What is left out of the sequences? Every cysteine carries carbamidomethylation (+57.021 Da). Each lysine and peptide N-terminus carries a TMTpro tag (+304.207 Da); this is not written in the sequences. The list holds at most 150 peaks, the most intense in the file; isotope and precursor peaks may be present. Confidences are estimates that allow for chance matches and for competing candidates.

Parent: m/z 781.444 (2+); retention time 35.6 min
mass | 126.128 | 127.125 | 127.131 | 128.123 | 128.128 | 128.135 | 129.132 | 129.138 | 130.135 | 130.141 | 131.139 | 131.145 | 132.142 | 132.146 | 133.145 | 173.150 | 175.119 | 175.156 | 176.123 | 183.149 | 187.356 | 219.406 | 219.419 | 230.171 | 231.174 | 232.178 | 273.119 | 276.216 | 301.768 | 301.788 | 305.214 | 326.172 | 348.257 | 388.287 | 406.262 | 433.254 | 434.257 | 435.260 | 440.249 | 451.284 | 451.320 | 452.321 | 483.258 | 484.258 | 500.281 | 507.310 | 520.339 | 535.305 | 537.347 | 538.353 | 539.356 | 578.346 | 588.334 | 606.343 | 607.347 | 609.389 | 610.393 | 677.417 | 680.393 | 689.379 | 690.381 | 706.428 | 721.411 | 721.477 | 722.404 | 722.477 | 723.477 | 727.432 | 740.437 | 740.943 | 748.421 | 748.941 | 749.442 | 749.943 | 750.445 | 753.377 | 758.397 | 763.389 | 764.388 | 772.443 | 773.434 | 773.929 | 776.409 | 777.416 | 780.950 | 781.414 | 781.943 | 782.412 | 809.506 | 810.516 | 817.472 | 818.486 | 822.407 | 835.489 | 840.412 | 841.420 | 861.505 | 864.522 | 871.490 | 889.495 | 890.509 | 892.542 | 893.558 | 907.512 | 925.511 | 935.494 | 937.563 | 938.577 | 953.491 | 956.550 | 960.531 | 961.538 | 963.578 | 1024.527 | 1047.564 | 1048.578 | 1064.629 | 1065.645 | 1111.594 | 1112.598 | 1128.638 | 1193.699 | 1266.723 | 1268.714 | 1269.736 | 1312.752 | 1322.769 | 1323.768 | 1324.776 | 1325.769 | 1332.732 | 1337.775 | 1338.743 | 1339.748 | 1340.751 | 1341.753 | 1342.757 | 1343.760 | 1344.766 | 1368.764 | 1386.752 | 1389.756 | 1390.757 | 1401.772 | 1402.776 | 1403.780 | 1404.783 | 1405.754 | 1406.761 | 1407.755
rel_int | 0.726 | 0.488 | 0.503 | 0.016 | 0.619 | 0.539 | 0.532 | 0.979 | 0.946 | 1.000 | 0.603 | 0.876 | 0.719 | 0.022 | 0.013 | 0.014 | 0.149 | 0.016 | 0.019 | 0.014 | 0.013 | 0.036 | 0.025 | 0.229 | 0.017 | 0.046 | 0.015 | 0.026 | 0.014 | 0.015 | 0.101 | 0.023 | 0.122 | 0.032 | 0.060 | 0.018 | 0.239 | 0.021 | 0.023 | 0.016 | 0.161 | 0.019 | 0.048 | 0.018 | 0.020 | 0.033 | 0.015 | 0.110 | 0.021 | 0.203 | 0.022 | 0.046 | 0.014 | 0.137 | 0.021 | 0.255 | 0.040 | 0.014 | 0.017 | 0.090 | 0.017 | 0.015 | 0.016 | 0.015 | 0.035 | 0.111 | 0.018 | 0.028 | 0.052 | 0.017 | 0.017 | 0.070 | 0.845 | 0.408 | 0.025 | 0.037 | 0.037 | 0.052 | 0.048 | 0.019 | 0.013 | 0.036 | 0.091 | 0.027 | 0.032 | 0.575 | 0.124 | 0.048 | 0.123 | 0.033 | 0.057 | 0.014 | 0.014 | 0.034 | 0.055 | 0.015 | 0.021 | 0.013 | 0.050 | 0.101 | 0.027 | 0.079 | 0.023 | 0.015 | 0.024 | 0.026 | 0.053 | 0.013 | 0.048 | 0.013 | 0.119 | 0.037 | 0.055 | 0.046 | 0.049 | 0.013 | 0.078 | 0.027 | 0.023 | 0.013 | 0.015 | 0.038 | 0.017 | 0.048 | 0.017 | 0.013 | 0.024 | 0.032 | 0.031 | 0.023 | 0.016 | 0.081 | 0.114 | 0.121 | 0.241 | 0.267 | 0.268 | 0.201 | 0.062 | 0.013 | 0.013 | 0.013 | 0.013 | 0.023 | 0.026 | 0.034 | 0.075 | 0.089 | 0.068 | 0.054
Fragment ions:
- 451.32: y1 +K
- 538.35: y2 +S
- 609.39: y3 +A
- 722.48: y4 +I
- 809.51: y5 +S
- 956.55: y6 +M(ox)
- 434.26: b1 +E
- 535.31: b2 +T
- 606.34: b3 +A
- 753.38: b4 +M(ox)
- 840.41: b5 +S
- 953.49: b6 +I
- 1024.53: b7 +A
- 520.34: y2-H2O
- 892.54: y6-CH4SO
- 963.58: y7-CH4SO
- 1064.63: y8-CH4SO
- 1111.59: y8-NH3
- 588.33: b3-H2O
- 689.38: b4-CH4SO
- 776.41: b5-CH4SO
- 822.41: b5-H2O
- 889.50: b6-CH4SO
- 960.53: b7-CH4SO
- 1047.56: b8-CH4SO
- 406.26: a1
- 507.31: a2
- 578.35: a3
- 749.44: precursor-CH4SO^2
- 772.44: precursor-H2O^2
- 305.21: whole tag
- 126.13: reporter ion
- 127.13: reporter ion
- 127.13: reporter ion
- 128.12: reporter ion
- 128.13: reporter ion
- 128.14: reporter ion
- 129.13: reporter ion
- 129.14: reporter ion
- 130.14: reporter ion
- 130.14: reporter ion
- 131.14: reporter ion
- 131.15: reporter ion
- 132.14: reporter ion
- 132.15: reporter ion
- 133.15: reporter ion
- 435.26: b1 iso1
- 452.32: y1 iso1
- 539.36: y2 iso1
- 607.35: b3 iso1
- 610.39: y3 iso1
- 690.38: b4-CH4SO iso1
- 723.48: y4 iso1
- 749.94: precursor-CH4SO^2 iso1
- 750.45: precursor-CH4SO^2 iso2
- 777.42: b5-CH4SO iso1
- 810.52: y5 iso1
- 841.42: b5 iso1
- 961.54: b7-CH4SO iso1
- 1112.60: y8-NH3 iso1
Proposed peptide: ETAM(ox)SIASK, secure, 99%
Formula: C54[13C]14H118N12[15N]4O22S | Calculated monoisotopic mass: 1560.8678 Da | Matched intensity: 73% | Bond coverage: 8 of 8 | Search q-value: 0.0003 | Observed mass: 1560.873 Da

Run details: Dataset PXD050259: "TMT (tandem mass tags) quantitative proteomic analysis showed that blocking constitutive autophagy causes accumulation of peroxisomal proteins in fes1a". The origin of the sample is Arabidopsis thaliana. Sample details: material: seedlings; medium: MS solid medium. The proteins were cleaved with trypsin. Acquired on Q Exactive HF with HCD.